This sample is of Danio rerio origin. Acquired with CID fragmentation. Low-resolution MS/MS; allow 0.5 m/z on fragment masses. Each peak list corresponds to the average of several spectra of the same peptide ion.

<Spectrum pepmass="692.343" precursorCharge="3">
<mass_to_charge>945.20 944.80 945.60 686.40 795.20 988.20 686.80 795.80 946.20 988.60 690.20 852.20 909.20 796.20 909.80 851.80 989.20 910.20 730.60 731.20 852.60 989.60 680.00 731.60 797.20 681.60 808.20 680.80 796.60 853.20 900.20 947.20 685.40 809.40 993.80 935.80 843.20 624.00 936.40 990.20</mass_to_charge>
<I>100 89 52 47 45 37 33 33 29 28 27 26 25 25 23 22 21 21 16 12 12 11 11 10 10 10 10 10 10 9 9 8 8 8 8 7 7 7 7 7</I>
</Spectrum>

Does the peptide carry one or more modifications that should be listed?
Negative.

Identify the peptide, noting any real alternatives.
{"VSADLETIQMTASLAMHEK": "very strong"}

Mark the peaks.
624.00	y11(2+)
686.40	parent-H2O(3+)
731.20	y13(2+) or b14(2+)
795.20	y14(2+)
852.20	y15(2+)
909.80	y16(2+)
945.20	y17(2+)
988.60	y18(2+)

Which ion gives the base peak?
That's y17(2+) at m/z 945.20, in other words the last 17 residues (ADLETIQMTASLAMHEK), charge 2+.

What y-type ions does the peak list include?
y11, y14, y15, y16, y17 and y18.

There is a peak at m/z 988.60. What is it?
m/z 988.60, ion y18(2+), the last 18 residues (SADLETIQMTASLAMHEK), charge 2+.